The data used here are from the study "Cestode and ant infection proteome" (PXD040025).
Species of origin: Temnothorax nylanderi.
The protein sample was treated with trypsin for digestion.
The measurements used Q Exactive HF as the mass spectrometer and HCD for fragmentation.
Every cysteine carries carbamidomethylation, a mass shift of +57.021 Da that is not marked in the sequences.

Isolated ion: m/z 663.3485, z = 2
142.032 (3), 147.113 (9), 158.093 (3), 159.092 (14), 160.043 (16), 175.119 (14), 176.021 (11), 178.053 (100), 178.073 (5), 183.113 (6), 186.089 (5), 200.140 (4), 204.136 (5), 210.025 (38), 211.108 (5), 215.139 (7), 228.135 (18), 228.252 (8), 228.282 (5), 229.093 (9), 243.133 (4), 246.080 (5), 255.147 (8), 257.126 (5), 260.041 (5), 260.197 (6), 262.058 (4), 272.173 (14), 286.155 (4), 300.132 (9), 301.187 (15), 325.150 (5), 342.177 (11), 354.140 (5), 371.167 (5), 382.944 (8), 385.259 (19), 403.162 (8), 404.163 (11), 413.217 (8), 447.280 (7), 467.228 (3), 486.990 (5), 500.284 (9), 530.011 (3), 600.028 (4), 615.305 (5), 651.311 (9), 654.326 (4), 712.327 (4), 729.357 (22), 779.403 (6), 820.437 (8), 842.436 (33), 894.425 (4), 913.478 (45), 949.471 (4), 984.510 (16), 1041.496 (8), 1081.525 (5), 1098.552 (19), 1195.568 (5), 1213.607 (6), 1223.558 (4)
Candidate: INNAALNDDLPR, probability 99%
Intensity explained: 45%
Protein: LOW QUALITY PROTEIN: fatty acid synthase-like (LOC112464770, A0A6J1QZF0)
Location: 423-434
Order not fixed by the main ion series: I1-N2
Peak annotations:
y(1)-NH3 158.09
y(1) 175.12
NA internal 186.09
a(2) 200.14
b(2)-NH3 211.11
b(2) 228.14
NN internal 229.09
y(2)-NH3 255.15
NAA internal 257.13
y(2) 272.17
NNA internal 300.13
b(3)-NH3 325.15
b(3) 342.18
NNAA internal 371.17
y(3) 385.26
b(4) 413.22
b(5)-NH3 467.23
y(4) 500.28
y(5) 615.31
y(6)-NH3 712.33
y(6) 729.36
y(7) 842.44
y(8) 913.48
y(9) 984.51
y(10)-NH3 1081.53
y(10) 1098.55
y(11)-NH3 1195.57